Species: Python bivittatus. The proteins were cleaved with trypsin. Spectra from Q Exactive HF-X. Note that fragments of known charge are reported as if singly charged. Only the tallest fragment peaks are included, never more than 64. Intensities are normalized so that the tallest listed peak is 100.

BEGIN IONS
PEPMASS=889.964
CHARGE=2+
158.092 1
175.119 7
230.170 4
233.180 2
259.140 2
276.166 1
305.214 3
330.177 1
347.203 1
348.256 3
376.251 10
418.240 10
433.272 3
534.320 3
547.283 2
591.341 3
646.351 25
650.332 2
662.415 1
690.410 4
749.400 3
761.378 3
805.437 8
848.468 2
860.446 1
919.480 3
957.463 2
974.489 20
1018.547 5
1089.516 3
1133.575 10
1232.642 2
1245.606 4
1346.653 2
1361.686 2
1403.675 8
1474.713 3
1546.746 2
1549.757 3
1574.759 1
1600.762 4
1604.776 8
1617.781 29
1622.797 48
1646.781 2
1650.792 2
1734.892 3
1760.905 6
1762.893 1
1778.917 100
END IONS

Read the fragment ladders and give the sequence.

The uncharged mass of the precursor at m/z 889.964 (2+) is 1777.913 Da.

From a start of water plus a proton (19.018), the y ions read from the C-terminal end:
y1 175.119: +156.101 = R
y2 276.166: +101.047 = T
y3 347.203: +71.037 = A
y4 418.240: +71.037 = A
y5 547.283: +129.043 = E
y6 646.351: +99.068 = V
y7 761.378: +115.027 = D
y8 860.446: +99.068 = V
y9 974.489: +114.043 = N
y10 1089.516: +115.027 = D
y? 1245.606: +156.090 = a gap consistent with R, or G + V
y? 1346.653: +101.047 = T
y? 1403.675: +57.022 = G
MH+ - last y ion: 375.25 = A with the terminal +304.21

b ladder from the N-terminus, baseline proton = 1.007:
b1 376.251: +375.244 = A with the terminal +304.21
b2 433.272: +57.021 = G
b3 534.320: +101.048 = T
b4 591.341: +57.021 = G
b5 690.410: +99.069 = V
b6 805.437: +115.027 = D
b7 919.480: +114.043 = N
b8 1018.547: +99.067 = V
b9 1133.575: +115.028 = D
b10 1232.642: +99.067 = V
b11 1361.686: +129.044 = E

matched_peptide = [TMTpro]-AGTGVDNVDVEAATR; calculated_mass = 1777.913 Da.

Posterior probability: 99%
Fragment ions: 1778.917 -> parent, 646.351 -> y_6, 974.489 -> y_9, 376.251 -> b_1, 418.240 -> y_4, 1133.575 -> b_9, 1403.675 -> y_14, 805.437 -> b_6, 175.119 -> y_1, 1018.547 -> b_8, 1245.606 -> y_12, 690.410 -> b_5, 1089.516 -> y_10, 348.256 -> a_1, 919.480 -> b_7, 305.214 -> tag ion, 534.320 -> b_3, 761.378 -> y_7, 433.272 -> b_2, 591.341 -> b_4, 1346.653 -> y_13, 547.283 -> y_5, 1361.686 -> b_11, 259.140 -> y_2-17, 1232.642 -> b_10, 957.463 -> y_9-17, 860.446 -> y_8, 347.203 -> y_3, 276.166 -> y_2, 158.092 -> y_1-17, 662.415 -> a_5, 330.177 -> y_3-17